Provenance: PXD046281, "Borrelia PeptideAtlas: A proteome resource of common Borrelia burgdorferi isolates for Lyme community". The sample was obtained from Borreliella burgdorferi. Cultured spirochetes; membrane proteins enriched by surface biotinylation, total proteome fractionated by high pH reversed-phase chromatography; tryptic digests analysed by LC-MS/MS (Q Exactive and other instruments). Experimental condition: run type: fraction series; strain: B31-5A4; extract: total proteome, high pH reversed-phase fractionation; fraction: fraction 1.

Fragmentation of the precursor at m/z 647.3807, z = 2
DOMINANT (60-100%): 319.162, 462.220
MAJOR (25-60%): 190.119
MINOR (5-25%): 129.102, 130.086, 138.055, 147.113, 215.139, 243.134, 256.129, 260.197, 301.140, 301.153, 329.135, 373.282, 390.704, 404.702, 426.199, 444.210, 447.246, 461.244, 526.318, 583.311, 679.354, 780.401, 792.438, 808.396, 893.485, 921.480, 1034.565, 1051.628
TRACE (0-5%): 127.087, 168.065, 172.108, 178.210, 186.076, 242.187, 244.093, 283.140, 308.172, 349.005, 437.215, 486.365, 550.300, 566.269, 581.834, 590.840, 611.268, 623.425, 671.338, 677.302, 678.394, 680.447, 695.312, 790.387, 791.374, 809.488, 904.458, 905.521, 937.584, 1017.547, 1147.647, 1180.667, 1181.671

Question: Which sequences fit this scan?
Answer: [+42.0106]-IYAM[+15.9949]SAIILLK (firm, 99%)

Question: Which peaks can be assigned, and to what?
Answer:
319.162: b2
129.102: y1-H2O
147.113: y1
260.197: y2
921.480: b8
808.396: b7
130.086: y1-NH3
1034.565: b9
893.485: a8
301.153: b2-H2O
373.282: y3
780.401: a7
242.187: y2-H2O
790.387: b7-H2O
695.312: b6
486.365: y4
677.302: b6-H2O
1147.647: b10

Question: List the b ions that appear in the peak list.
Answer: b2, b6, b7, b8, b9 and b10.